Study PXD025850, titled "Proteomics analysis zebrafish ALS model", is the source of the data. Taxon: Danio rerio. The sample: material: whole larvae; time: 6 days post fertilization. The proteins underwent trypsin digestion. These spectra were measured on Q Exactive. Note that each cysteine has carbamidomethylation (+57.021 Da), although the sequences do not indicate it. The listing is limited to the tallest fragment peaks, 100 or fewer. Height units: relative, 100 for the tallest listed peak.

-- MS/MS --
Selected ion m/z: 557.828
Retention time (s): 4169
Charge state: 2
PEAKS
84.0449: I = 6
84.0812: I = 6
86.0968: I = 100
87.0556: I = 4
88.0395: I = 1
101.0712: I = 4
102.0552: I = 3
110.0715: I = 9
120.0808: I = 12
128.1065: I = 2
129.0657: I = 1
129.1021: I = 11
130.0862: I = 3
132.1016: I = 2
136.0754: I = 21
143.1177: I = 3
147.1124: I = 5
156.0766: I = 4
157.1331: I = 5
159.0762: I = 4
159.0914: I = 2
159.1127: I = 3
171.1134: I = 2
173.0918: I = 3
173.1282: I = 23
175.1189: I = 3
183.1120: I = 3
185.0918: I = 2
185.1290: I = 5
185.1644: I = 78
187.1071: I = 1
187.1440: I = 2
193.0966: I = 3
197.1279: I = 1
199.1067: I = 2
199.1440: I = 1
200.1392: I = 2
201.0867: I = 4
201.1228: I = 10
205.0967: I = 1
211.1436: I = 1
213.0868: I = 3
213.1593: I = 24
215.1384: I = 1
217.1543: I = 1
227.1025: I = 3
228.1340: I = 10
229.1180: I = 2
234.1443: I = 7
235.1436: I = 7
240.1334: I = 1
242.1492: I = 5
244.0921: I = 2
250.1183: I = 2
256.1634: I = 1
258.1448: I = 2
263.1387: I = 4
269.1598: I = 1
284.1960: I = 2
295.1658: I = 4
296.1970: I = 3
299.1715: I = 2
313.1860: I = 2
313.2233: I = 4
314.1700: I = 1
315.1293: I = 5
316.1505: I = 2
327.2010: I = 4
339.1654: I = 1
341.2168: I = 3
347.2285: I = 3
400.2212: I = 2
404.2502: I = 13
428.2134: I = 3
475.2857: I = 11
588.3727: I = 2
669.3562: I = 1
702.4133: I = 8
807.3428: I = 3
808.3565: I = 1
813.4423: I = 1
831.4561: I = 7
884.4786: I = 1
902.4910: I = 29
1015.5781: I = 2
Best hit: VIAENLAGLSK
Posterior probability: 0.99
Explained intensity: 76%; Cleavages seen: 10 of 10; Protein: Titin isoform X1 (ttn.2, A0AC58GHF7); Location: 20032-20042; Taxon: Danio rerio; Residues whose order the peaks leave open: none
Fragment matches: 147.1124 (y1), 234.1443 (y2), 347.2285 (y3), 404.2502 (y4), 475.2857 (y5), 588.3727 (y6), 702.4133 (y7), 831.4561 (y8), 902.4910 (y9), 1015.5781 (y10), 213.1593 (b2), 284.1960 (b3), 129.1021 (y1-H2O), 130.0862 (y1-NH3), 813.4423 (y8-H2O), 884.4786 (y9-H2O), 185.1644 (a2), 101.0712 (internal AG-CO), 129.0657 (internal AG), 143.1177 (internal GL-CO), 157.1331 (internal IA-CO), 171.1134 (internal GL), 173.0918 (internal AE-CO), 173.1282 (internal LS-CO), 183.1120 (internal LS-H2O), 185.1290 (internal IA), 200.1392 (internal NL-CO), 201.0867 (internal AE), 201.1228 (internal LS), 228.1340 (internal NL), 240.1334 (internal GLS-H2O), 242.1492 (internal LAG), 244.0921 (internal EN), 258.1448 (internal GLS), 299.1715 (internal NLA), 314.1700 (internal IAE), 315.1293 (internal AEN), 428.2134 (internal IAEN), 84.0449 (imm(E-H2O)), 84.0812 (imm(K-NH3)), 86.0968 (imm(L/I)), 87.0556 (imm(N)), 102.0552 (imm(E))